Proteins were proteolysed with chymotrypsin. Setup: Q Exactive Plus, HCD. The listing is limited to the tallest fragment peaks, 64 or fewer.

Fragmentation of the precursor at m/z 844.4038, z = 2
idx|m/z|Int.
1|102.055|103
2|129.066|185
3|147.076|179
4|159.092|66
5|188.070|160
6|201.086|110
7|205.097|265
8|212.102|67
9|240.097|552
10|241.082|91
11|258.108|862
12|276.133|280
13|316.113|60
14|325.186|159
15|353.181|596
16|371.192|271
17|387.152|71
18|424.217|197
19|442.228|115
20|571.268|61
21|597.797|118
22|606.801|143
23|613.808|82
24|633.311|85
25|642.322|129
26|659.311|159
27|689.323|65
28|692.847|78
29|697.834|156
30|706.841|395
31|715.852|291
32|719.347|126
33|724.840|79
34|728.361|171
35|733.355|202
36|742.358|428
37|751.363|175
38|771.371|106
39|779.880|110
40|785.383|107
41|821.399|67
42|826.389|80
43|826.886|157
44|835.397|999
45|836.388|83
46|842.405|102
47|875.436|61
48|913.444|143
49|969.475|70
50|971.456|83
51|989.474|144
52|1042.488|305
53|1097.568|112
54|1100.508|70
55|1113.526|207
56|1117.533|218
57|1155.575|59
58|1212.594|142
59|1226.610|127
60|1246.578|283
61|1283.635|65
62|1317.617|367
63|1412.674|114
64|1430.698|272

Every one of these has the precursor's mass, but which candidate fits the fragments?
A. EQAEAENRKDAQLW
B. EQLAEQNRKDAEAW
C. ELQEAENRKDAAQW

Choose B, EQLAEQNRKDAEAW.

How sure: 0.99
Explained peaks:
* 205.097 = y1
* 276.133 = y2
* 875.436 = y7
* 989.474 = y8
* 1117.533 = y9
* 1246.578 = y10
* 1317.617 = y11
* 659.311 = y11++
* 1430.698 = y12
* 715.852 = y12++
* 779.880 = y13++
* 258.108 = b2
* 371.192 = b3
* 442.228 = b4
* 571.268 = b5
* 969.475 = b8
* 1097.568 = b9
* 1212.594 = b10
* 606.801 = b10++
* 1283.635 = b11
* 642.322 = b11++
* 1412.674 = b12
* 706.841 = b12++
* 742.358 = b13++
* 1100.508 = y9-NH3
* 771.371 = y13-NH3++
* 240.097 = b2-H2O
* 241.082 = b2-NH3
* 353.181 = b3-H2O
* 424.217 = b4-H2O
* 597.797 = b10-H2O++
* 633.311 = b11-H2O++
* 697.834 = b12-H2O++
* 733.355 = b13-H2O++
* 102.055 = a1
* 835.397 = p-H2O++
* 201.086 = int AE
* 316.113 = int DAE
* 387.152 = int DAEA
* 159.092 = imm. W